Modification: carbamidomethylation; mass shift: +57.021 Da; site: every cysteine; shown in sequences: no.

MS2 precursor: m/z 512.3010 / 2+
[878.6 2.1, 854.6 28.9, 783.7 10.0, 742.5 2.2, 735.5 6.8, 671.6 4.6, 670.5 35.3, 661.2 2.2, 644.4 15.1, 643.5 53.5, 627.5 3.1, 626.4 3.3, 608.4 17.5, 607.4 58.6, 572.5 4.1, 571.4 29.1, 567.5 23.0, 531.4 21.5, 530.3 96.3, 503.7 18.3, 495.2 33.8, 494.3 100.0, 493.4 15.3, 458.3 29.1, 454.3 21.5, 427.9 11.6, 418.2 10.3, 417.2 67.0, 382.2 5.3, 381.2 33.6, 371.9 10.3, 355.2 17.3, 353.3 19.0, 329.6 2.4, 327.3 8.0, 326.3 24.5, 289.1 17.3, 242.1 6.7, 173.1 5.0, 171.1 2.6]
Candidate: (pyro)-QGIVLLQNR, very high, 99%
PTMs: cyclisation to pyroglutamate on the N-terminus
Monoisotopic mass: 1022.5873 Da
Order not shown by the fragments: Q1-I3, N8-R9
Explained peaks: [(494.3, "b5+"), (530.3, "y4+"), (417.2, "y3+"), (607.4, "b6+"), (643.5, "y5+"), (495.2, "b5+ isotope"), (381.2, "b4+"), (531.4, "y4+ isotope"), (608.4, "b6+ isotope"), (289.1, "y2+"), (644.4, "y5+ isotope"), (371.9, "y6++"), (418.2, "y3+ isotope"), (735.5, "b7+"), (382.2, "b4+ isotope"), (626.4, "y5-NH3+"), (742.5, "y6+")]

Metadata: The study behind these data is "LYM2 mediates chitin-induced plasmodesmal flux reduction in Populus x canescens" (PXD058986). The biological material was derived from Populus tremula x Populus alba. Sample conditions: strain: INRA 717-1B4; material: leaf; extract: chitin bead affinity pull-down, SDS-PAGE gel slice in-gel tryptic digest. The enzyme used for digestion was trypsin. For these measurements the instrument was LTQ Orbitrap Velos. Fragment m/z values are accurate only to about 0.5.